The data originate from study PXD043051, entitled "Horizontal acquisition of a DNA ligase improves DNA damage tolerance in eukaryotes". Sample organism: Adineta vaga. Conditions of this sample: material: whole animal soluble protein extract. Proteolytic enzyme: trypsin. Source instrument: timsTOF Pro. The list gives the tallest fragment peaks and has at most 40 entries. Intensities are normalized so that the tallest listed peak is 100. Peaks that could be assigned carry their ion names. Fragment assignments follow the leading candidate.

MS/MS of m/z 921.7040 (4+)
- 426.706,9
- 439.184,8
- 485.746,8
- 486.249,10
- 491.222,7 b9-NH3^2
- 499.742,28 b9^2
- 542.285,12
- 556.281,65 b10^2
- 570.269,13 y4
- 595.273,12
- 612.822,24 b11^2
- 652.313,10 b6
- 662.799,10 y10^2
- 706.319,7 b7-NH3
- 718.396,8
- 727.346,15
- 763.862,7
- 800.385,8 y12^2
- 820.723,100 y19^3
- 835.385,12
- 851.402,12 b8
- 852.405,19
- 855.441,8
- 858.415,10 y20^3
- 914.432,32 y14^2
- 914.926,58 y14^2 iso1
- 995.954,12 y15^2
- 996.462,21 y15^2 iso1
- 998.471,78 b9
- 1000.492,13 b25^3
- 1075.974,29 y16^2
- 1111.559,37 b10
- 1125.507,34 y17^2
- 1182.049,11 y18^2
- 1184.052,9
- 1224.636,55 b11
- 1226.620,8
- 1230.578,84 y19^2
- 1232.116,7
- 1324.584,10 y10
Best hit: NELTHGAQFLIPIVC[+57.0215]YPMFKPYEIHDEHER
Match probability: 99%
Modifications: carbamidomethylation on C15
Elemental formula: C168H247N43O47S2
Precursor mass error: +4.6 ppm
Bond coverage: 14 of 29
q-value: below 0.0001
Observed mass: 3682.787 Da
Order not fixed by the main ion series: N1-G6, A7-Q8, P17-M18, F19-K20, P21-H25, E27-R30